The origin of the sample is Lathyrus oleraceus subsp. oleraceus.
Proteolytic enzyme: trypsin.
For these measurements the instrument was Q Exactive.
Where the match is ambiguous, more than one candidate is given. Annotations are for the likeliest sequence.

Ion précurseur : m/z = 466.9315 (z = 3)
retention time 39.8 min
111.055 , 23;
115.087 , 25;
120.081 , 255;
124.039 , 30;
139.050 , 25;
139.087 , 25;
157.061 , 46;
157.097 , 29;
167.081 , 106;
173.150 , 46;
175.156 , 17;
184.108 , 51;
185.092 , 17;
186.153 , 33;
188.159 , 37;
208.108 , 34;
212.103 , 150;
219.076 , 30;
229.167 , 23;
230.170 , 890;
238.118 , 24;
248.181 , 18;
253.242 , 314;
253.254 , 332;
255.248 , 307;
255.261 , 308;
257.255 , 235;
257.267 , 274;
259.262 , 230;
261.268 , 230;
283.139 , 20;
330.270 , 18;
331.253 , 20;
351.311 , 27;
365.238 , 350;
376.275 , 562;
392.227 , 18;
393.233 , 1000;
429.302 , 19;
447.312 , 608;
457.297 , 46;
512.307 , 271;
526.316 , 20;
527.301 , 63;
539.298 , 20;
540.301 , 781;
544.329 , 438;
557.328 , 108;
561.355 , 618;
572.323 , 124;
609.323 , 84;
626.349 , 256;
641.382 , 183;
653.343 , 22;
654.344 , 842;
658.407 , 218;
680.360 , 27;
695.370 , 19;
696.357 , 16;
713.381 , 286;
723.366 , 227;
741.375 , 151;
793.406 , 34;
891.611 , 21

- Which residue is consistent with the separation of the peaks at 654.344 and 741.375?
  Observed 87.031, residue mass 87.032, matched to serine (S).

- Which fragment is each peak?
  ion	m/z
y1	376.275
y2	447.312
y3	561.355
y4	658.407
b1	393.233
b2	540.301
b3	654.344
b4	741.375
y2-18	429.302
y3-17	544.329
y4-17	641.382
b4-18	723.366
a1	365.238
a2	512.307
a3	626.349
a4	713.381
SP-28 internal	157.097
SP-18 internal	167.081
PN-28 internal	184.108
SP internal	185.092
PN internal	212.103
PNA internal	283.139
imm(F)	120.081
intact tag	230.170

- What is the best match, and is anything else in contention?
  - [TMT6plex]-YFNSPNAK[TMT6plex]: very high

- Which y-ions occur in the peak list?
  y1, y2, y3 and y4.

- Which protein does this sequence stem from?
  Protein disulfide-isomerase (KIW84_052612, A0A9D4WP68, Pisum sativum), residues 263 to 270; number of other genes with the same peptide: 1.